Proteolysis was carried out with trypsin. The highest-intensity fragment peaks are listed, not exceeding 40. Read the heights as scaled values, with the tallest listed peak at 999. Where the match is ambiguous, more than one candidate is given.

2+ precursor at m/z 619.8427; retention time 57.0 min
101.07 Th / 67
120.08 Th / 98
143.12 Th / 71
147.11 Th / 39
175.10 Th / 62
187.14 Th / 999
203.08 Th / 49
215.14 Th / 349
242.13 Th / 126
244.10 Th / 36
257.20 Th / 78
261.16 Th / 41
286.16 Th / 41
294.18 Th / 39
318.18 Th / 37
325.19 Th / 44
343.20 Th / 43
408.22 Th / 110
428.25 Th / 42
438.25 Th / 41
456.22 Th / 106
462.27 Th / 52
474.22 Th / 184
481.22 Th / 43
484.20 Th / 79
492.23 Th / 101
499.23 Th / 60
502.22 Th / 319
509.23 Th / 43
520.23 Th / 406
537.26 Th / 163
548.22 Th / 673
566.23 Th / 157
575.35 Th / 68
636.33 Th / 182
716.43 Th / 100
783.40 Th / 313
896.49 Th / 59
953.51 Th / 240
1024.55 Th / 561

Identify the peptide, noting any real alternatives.
#1 TLAGLFVENFK | secure, 99%

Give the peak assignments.
187.14 (a2), 1024.55 (y9), 215.14 (b2), 783.40 (y6), 953.51 (y8), 636.33 (y5), 537.26 (y4), 408.22 (y3), 120.08 (immonium F), 896.49 (y7), 325.19 (b4-H2O), 261.16 (int LF), 294.18 (y2), 147.11 (y1), 318.18 (int GLF)

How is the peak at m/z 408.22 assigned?
That peak, m/z 408.22, is y3: the last 3 residues (NFK), charge 1+.

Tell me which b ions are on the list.
b2.

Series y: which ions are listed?
y1, y2, y3, y4, y5, y6, y7, y8 and y9.

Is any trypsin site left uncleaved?
Zero.